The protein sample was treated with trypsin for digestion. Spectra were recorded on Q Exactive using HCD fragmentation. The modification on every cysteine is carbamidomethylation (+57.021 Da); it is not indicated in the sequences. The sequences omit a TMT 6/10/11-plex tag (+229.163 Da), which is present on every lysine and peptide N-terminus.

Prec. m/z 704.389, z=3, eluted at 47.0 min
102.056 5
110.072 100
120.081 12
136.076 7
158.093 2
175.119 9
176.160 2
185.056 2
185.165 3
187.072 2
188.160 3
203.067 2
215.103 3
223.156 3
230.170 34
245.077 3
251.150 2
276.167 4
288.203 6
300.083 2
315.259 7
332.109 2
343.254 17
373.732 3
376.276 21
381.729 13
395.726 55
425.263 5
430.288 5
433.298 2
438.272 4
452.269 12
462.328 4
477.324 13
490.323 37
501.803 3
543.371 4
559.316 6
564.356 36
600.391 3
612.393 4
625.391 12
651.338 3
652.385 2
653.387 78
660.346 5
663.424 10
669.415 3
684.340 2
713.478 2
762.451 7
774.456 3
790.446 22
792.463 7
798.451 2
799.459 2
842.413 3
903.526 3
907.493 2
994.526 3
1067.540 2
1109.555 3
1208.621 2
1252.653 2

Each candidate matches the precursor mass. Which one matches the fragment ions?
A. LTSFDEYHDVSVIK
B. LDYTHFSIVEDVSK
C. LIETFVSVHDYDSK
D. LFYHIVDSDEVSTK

D. Per candidate, the matched b and y ions number 2 for A, 2 for B, 2 for C and 19 for D.

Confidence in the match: very strong, 99%
Fragment ions:
Imm-E 102.06
Imm-H 110.07
Imm-F 120.08
Imm-Y 136.08
internal-DS-H2O 185.06
internal-DS 203.07
internal-VD 215.10
internal-HI-CO 223.16
whole tag 230.17
internal-DE 245.08
internal-HI 251.15
a1+ 315.26
internal-SDE 332.11
b1+ 343.25
y1+ 376.28
b4++ 395.73
b5++ 452.27
a2+ 462.33
y2+ 477.32
b2+ 490.32
b6++ 501.80
b7++ 559.32
y3+ 564.36
a3+ 625.39
b9-H2O++ 651.34
b3+ 653.39
b9++ 660.35
y4+ 663.42
a4+ 762.45
y5-H2O+ 774.46
b4+ 790.45
y5+ 792.46
b5+ 903.53
y6+ 907.49
y7+ 994.53
y8+ 1109.56
y9+ 1208.62